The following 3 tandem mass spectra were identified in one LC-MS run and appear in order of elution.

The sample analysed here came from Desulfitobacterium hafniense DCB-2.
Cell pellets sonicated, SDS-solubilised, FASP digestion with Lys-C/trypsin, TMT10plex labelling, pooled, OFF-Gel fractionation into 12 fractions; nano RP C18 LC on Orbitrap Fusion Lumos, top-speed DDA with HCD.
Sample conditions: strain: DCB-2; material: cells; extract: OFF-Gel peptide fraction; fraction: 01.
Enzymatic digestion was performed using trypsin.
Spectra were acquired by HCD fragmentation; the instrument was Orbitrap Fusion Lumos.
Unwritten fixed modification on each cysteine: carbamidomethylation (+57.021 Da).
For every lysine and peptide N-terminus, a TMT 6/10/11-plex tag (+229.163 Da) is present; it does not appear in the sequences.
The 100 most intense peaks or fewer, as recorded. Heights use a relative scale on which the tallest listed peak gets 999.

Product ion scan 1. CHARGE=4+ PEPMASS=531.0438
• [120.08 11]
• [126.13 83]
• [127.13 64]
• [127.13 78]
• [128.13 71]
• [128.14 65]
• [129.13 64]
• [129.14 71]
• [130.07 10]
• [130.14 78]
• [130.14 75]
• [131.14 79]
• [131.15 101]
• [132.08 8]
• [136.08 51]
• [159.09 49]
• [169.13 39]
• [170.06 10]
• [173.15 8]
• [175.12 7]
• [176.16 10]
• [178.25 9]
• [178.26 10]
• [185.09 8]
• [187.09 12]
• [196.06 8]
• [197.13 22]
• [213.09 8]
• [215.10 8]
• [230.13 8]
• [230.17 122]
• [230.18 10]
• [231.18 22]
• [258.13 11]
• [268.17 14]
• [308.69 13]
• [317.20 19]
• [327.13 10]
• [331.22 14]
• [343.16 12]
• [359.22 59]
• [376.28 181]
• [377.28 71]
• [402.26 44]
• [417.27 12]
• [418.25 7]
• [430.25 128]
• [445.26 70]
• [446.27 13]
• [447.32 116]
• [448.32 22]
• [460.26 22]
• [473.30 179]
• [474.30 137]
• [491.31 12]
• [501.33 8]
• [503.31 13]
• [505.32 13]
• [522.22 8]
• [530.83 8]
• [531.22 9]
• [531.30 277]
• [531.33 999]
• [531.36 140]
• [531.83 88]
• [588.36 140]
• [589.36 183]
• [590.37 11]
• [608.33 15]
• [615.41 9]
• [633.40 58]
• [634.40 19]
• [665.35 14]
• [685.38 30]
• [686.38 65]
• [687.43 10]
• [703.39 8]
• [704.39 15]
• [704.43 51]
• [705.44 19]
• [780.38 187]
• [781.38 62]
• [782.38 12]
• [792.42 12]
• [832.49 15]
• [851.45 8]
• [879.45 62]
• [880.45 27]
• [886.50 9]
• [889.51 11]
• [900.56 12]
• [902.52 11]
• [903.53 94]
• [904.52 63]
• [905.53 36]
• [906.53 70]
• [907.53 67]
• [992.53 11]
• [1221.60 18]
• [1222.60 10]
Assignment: SQYGDVINDPVAWAK
Estimated confidence: 99%
Marked peaks:
ion	m/z
reporter	126.13
reporter	127.13
reporter	127.13
reporter	128.13
reporter	128.14
reporter	129.13
reporter	129.14
reporter	130.14
reporter	130.14
reporter	131.14
reporter	131.15
Y immonium	136.08
W immonium	159.09
tag ion	230.17
tag ion isotope	231.18
internal PVA	268.17
y3-NH3++	308.69
b1	317.20
internal NDP	327.13
internal IND	343.16
y1	376.28
y1 isotope	377.28
y5++	402.26
a2	417.27
b2	445.26
b2 isotope	446.27
y2	447.32
y2 isotope	448.32
b3	608.33
y3	633.40
y3 isotope	634.40
b4	665.35
y4	704.43
y4 isotope	705.44
b5	780.38
b5 isotope	781.38
b5 2nd isotope	782.38
a6	851.45
b6	879.45
b6 isotope	880.45
y6	900.56
b7	992.53
b9	1221.60
b9 isotope	1222.60

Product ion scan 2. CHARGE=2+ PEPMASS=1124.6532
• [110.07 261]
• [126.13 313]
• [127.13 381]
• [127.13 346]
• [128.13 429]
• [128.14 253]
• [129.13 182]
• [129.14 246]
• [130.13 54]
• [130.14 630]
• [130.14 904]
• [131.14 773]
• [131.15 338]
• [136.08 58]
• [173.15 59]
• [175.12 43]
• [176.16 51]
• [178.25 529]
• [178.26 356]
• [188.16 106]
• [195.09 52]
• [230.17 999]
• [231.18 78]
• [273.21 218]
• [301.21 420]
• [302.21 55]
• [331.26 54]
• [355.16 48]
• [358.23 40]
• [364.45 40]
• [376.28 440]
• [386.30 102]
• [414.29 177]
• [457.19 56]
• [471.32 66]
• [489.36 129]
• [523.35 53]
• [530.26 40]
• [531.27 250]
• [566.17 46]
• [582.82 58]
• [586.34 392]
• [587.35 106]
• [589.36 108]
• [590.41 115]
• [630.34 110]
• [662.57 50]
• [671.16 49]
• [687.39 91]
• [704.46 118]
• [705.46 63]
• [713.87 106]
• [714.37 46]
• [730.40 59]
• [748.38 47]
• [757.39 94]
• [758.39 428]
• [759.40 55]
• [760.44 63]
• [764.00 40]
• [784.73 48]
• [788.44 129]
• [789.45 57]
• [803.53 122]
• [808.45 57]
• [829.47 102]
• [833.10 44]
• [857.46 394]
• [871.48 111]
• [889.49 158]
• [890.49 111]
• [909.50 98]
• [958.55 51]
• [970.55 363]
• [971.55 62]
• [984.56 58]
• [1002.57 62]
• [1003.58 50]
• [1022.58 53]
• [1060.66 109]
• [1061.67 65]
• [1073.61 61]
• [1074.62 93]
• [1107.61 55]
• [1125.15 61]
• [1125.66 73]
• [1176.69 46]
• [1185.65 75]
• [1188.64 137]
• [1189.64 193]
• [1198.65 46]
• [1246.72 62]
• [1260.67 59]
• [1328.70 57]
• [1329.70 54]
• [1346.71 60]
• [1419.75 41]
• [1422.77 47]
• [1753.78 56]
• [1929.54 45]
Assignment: AIGDTTTLADASVVNTLK
Estimated confidence: 99%
Marked peaks:
ion	m/z
reporter	126.13
reporter	127.13
reporter	127.13
reporter	128.13
reporter	128.14
reporter	129.13
reporter	129.14
reporter	130.13
reporter	130.14
reporter	130.14
reporter	131.14
reporter	131.15
tag ion	230.17
tag ion isotope	231.18
a1	273.21
b1	301.21
b1 isotope	302.21
y1	376.28
a2	386.30
b2	414.29
b3	471.32
y2	489.36
b4	586.34
b4 isotope	587.35
y3	590.41
b5	687.39
y4	704.46
y4 isotope	705.46
a6	760.44
b6	788.44
b6 isotope	789.45
y5	803.53
b7-H2O	871.48
b7	889.49
b7 isotope	890.49
y16-NH3++	909.50
b8-H2O	984.56
b8	1002.57
b8 isotope	1003.58
y8	1060.66
y8 isotope	1061.67
b9	1073.61
b10	1188.64
b10 isotope	1189.64
y10	1246.72
b12-H2O	1328.70
b12-H2O isotope	1329.70
b12	1346.71

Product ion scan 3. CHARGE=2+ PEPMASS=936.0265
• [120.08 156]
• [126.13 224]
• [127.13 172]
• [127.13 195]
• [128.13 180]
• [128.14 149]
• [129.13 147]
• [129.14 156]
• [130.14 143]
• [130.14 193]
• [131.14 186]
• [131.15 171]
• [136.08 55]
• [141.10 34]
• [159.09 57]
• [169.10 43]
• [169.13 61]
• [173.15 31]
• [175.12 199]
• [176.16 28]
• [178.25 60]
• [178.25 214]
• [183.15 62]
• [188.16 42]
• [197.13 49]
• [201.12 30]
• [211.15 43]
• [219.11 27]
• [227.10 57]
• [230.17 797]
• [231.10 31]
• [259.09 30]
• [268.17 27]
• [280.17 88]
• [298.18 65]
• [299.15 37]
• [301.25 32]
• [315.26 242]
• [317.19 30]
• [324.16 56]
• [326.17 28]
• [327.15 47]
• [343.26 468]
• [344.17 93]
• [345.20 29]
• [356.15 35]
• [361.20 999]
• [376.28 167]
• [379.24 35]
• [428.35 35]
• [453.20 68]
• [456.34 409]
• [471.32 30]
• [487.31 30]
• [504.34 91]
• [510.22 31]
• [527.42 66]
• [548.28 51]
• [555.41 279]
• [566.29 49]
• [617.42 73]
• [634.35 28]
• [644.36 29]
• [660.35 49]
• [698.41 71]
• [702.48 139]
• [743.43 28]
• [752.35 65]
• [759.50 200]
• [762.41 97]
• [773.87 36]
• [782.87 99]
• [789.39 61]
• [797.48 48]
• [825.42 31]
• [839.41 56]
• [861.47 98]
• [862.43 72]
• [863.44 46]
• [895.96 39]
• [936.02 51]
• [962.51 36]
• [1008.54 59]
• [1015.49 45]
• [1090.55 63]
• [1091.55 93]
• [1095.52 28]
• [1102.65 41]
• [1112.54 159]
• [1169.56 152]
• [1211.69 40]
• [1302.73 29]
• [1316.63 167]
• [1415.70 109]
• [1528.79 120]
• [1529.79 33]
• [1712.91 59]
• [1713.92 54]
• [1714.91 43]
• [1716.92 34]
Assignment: IIVFGPPEELADWR
Estimated confidence: 99%
Marked peaks:
ion	m/z
F immonium	120.08
reporter	126.13
reporter	127.13
reporter	127.13
reporter	128.13
reporter	128.14
reporter	129.13
reporter	129.14
reporter	130.14
reporter	130.14
reporter	131.14
reporter	131.15
W immonium	159.09
y1	175.12
internal PE	227.10
tag ion	230.17
internal EE-CO	231.10
internal EE	259.09
a1	315.26
internal PPE	324.16
b1	343.26
y2-NH3	344.17
internal PEE	356.15
y2	361.20
a2	428.35
internal PPEE	453.20
b2	456.34
a3	527.42
b3	555.41
internal PPEEL	566.29
y5	660.35
b4	702.48
b5	759.50
y6	789.39
precursor++	936.02
y8	1015.49
y9-NH3	1095.52
y9	1112.54
y10	1169.56
b9	1211.69
y11	1316.63
y12	1415.70
y13	1528.79
y13 isotope	1529.79